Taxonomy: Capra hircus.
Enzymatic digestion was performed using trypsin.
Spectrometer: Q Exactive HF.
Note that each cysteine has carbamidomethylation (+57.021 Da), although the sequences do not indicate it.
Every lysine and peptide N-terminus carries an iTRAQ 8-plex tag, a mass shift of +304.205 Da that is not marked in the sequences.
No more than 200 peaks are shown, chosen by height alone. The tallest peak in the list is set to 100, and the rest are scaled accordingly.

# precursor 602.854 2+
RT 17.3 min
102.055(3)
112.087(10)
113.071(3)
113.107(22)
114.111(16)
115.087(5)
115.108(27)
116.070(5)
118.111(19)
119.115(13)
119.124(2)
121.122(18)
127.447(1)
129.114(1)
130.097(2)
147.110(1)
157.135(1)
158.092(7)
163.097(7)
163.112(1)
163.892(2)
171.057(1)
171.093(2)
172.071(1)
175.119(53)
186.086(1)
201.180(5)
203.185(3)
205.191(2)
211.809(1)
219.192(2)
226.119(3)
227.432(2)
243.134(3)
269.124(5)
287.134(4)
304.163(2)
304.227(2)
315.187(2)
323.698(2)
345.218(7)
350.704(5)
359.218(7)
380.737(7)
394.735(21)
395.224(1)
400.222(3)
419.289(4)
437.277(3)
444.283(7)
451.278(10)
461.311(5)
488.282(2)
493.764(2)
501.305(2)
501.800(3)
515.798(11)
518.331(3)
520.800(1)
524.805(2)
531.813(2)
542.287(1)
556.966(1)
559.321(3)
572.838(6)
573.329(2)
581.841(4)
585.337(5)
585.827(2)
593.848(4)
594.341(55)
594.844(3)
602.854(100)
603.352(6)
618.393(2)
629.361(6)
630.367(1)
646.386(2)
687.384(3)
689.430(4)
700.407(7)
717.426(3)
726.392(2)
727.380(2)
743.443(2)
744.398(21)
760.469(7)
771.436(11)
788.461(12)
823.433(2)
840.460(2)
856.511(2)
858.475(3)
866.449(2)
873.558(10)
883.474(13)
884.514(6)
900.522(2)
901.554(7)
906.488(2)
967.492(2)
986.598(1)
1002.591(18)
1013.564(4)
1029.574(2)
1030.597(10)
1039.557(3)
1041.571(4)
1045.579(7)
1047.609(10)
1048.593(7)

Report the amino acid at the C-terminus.
Arginine, i.e. R.

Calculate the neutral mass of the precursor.
The m/z less the proton mass (1.00728), all multiplied by 2, is 1203.693 Da.

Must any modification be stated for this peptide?
Nope.

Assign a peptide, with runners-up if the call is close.
RGQAALER
Estimated confidence: very high

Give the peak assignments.
102.055 immonium E; 112.087 immonium R-NH3; 113.107 tag reporter; 114.111 tag reporter; 115.108 tag reporter; 118.111 tag reporter; 119.115 tag reporter; 121.122 tag reporter; 129.114 immonium R; 158.092 y1-NH3; 175.119 y1; 186.086 internal GQ; 243.134 internal LE; 287.134 y2-NH3; 304.163 y2; 350.704 b4-NH3^2; 359.218 b4^2; 394.735 b5^2; 400.222 y3-NH3; 451.278 b6^2; 461.311 b1; 488.282 y4; 501.305 b2-NH3; 515.798 b7^2; 518.331 b2; 542.287 y5-NH3; 559.321 y5; 593.848 precursor-H2O^2; 594.341 precursor-NH3^2; 594.844 precursor-NH3^2+i; 602.854 precursor^2; 603.352 precursor^2+i; 618.393 a3; 629.361 b3-NH3; 630.367 b3-NH3+i; 646.386 b3; 687.384 y6; 689.430 a4; 700.407 b4-NH3; 717.426 b4; 726.392 y7-H2O; 727.380 y7-NH3; 744.398 y7; 760.469 a5; 771.436 b5-NH3; 788.461 b5; 873.558 a6; 884.514 b6-NH3; 901.554 b6; 1002.591 a7; 1013.564 b7-NH3; 1030.597 b7

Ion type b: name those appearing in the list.
b1, b2, b3, b4, b5, b6 and b7.

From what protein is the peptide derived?
Large ribosomal subunit protein uL13 (LOC102175844, A0A452GAB4), residues 95 to 102 (shared; other genes: 2).

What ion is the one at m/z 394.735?
You are looking at b5^2 at m/z 394.735, which corresponds to the first 5 residues (RGQAA), charge 2+.

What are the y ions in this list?
y1, y2, y4, y5, y6 and y7.